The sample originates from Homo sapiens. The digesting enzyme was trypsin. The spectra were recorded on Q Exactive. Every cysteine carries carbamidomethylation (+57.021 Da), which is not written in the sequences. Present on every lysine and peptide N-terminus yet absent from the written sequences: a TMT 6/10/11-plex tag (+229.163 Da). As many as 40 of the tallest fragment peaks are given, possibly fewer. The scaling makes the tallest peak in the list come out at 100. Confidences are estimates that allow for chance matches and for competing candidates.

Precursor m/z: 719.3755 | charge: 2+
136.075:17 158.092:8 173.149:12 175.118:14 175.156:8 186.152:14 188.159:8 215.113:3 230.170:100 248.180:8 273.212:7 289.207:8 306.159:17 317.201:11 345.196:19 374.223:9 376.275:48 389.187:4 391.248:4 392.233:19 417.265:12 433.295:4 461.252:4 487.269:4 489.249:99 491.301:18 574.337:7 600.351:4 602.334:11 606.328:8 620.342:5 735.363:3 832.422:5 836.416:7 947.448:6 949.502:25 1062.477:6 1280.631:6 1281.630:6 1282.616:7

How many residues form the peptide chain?
The peptide has 9 residues.

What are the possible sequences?
SGN[Deamidated]LTEDDK
Certainty: 0.99

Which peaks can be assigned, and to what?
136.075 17 none
158.092 8 none
173.149 12 none
175.118 14 none
175.156 8 none
186.152 14 none
188.159 8 none
215.113 3 none
230.170 100 intact tag
248.180 8 none
273.212 7 none
289.207 8 a1
306.159 17 none
317.201 11 b1
345.196 19 none
374.223 9 b2
376.275 48 y1
389.187 4 none
391.248 4 none
392.233 19 none
417.265 12 none
433.295 4 none
461.252 4 a3
487.269 4 none
489.249 99 b3
491.301 18 y2
574.337 7 a4
600.351 4 none
602.334 11 b4
606.328 8 y3
620.342 5 none
735.363 3 y4
832.422 5 b6
836.416 7 y5
947.448 6 b7
949.502 25 y6
1062.477 6 b8
1280.631 6 none
1281.630 6 none
1282.616 7 none

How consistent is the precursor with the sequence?
Theory gives m/z 719.3773; the error is then -2.5 ppm.